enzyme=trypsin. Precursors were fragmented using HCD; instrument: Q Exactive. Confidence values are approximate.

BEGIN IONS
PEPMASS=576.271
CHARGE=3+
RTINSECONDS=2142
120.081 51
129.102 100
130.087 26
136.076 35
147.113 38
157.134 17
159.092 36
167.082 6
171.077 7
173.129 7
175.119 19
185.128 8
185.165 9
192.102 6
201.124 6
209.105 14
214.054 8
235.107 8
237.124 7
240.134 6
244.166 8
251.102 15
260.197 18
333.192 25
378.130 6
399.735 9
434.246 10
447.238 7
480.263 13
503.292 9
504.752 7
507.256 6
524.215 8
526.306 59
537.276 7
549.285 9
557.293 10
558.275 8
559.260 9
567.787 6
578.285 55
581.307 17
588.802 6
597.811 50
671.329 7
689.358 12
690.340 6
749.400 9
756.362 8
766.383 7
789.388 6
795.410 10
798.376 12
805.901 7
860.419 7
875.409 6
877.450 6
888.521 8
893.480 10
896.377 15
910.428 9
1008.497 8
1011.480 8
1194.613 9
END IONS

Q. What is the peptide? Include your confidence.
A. MKAHTM[+15.9949]TDDVTFWK
Probability: 85%
Competing matches: M[+15.9949]KAHTMTDDVTFWK (prob. 15%)
Same sequence; the site is what is uncertain.

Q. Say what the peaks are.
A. y1 (147.113), y2 (333.192), y3 (480.263), y4 (581.307), y6 (795.410), y7 (910.428), y8 (1011.480), y13^2 (798.376), b9^2 (524.215), y1-H2O (129.102), y1-NH3 (130.087), y13-CH4SO^2 (766.383), imm. F (120.081), imm. W (159.092)

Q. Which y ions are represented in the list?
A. y1, y2, y3, y4, y6, y7, y8 and y13.